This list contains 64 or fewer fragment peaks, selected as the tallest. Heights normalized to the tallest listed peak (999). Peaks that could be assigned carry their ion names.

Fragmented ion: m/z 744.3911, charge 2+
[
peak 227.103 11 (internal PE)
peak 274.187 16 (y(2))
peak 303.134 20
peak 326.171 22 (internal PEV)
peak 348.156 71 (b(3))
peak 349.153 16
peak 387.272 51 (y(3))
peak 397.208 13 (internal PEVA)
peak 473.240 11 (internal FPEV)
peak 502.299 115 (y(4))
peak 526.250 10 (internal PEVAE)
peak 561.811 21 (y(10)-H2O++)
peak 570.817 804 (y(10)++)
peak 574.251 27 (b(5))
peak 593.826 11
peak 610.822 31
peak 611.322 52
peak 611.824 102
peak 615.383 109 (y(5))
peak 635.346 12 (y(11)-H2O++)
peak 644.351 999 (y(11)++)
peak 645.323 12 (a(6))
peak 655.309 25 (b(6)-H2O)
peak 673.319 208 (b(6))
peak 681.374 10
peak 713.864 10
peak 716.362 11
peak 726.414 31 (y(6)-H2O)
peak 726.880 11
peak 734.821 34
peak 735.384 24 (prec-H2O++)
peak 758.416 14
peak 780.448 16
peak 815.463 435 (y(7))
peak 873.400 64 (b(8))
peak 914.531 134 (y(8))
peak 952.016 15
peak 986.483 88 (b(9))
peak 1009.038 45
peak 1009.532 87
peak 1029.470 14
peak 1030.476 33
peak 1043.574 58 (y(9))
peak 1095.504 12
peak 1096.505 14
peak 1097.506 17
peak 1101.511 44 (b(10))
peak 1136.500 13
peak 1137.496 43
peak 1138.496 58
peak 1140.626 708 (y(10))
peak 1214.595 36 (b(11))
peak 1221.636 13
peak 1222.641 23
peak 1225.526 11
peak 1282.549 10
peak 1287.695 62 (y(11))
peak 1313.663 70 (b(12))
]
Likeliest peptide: AEFPEVAELDLVR
Confidence in the match: confident, 99%
Modifications: none | Molecular formula: C67H106N16O22 | Theoretical neutral mass: 1486.7668 Da | Cleavages seen: 10 of 12 | Protein: Probable glycine dehydrogenase (decarboxylating) subunit 2 (gcvPB, P64219) | Species: Staphylococcus aureus | Measured neutral mass: 1486.768 Da | Order not fixed by the main ion series: A1-E2, A7-E8

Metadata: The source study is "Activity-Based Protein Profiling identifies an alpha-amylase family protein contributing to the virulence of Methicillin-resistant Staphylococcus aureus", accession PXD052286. The sample was obtained from Staphylococcus aureus. Conditions of this sample: strain: USA300 JE2; material: cells; medium: tryptic soy agar with 100 mM MgCl2; time: 24 h growth; extract: streptavidin enrichment of probe-labelled proteins. Digestion enzyme: trypsin. These are CID spectra acquired on LTQ Orbitrap.